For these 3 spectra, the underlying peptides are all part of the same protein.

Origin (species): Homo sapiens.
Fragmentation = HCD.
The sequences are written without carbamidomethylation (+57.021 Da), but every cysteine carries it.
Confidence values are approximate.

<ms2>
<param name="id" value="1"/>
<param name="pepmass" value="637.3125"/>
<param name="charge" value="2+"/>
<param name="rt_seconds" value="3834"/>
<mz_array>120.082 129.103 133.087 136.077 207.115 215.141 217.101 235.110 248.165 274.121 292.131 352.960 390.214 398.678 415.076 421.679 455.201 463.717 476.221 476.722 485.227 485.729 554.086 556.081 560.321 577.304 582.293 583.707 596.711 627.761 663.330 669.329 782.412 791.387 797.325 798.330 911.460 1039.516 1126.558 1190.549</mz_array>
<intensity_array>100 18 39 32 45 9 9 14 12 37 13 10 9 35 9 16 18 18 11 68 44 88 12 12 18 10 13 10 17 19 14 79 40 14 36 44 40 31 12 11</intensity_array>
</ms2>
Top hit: FSGAEISGNYTK (confidence 0.99)
Explained peaks: 248.165 (y2); 582.293 (y5); 669.329 (y6); 782.412 (y7); 911.460 (y8); 1039.516 (y10); 1126.558 (y11); 235.110 (b2); 292.131 (b3); 129.103 (y1-H2O); 217.101 (b2-H2O); 274.121 (b3-H2O); 207.115 (a2); 120.082 (immonium F); 136.077 (immonium Y)

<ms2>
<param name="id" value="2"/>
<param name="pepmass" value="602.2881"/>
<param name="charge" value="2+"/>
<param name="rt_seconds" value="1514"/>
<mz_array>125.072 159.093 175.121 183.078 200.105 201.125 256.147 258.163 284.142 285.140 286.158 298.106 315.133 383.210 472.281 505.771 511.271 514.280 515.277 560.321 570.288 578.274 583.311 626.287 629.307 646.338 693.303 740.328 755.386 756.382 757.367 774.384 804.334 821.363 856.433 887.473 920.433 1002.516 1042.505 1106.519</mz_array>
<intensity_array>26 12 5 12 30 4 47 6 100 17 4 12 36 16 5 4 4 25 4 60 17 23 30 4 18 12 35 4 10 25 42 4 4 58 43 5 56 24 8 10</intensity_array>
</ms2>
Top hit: PWVQDQM[Oxidation]QR (confidence 0.99)
Explained peaks: 175.121 (y1); 578.274 (y4); 693.303 (y5); 821.363 (y6); 920.433 (y7); 1106.519 (y8); 284.142 (b2); 383.210 (b3); 511.271 (b4); 514.280 (y4-CH4SO); 629.307 (y5-CH4SO); 757.367 (y6-CH4SO); 804.334 (y6-NH3); 856.433 (y7-CH4SO); 256.147 (a2); 570.288 (parent-CH4SO 2+); 258.163 (internal WV-CO); 286.158 (internal WV); 159.093 (immonium W)

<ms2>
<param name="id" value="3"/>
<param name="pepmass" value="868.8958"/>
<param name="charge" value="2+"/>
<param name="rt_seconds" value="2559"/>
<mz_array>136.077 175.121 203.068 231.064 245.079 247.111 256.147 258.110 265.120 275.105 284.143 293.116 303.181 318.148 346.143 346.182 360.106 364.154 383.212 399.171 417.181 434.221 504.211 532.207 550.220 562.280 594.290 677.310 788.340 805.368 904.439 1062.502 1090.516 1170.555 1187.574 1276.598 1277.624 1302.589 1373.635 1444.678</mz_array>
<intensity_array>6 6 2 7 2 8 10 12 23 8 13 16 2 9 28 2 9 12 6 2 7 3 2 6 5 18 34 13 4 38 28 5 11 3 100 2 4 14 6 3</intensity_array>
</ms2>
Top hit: EYAADPWVQDQMQR (confidence 0.99)
Explained peaks: 175.121 (y1); 303.181 (y2); 434.221 (y3); 562.280 (y4); 677.310 (y5); 805.368 (y6); 904.439 (y7); 1090.516 (y8); 1187.574 (y9); 594.290 (y9 2+); 1373.635 (y11); 1444.678 (y12); 293.116 (b2); 364.154 (b3); 550.220 (b5); 788.340 (y6-NH3); 1170.555 (y9-NH3); 275.105 (b2-H2O); 346.143 (b3-H2O); 417.181 (b4-H2O); 532.207 (b5-H2O); 265.120 (a2); 256.147 (internal PW-CO); 258.110 (internal AAD); 284.143 (internal PW); 383.212 (internal PWV); 399.171 (internal DPW); 136.077 (immonium Y)

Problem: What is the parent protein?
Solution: NudC domain-containing protein 2 (NUDCD2, Q8WVJ2).

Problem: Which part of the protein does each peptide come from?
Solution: EYAADPWVQDQMQR (107-120), PWVQDQMQR (112-120), FSGAEISGNYTK (136-147).

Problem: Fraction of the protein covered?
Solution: Of the 157 residues in the protein, the peptides cover 26, or 17%.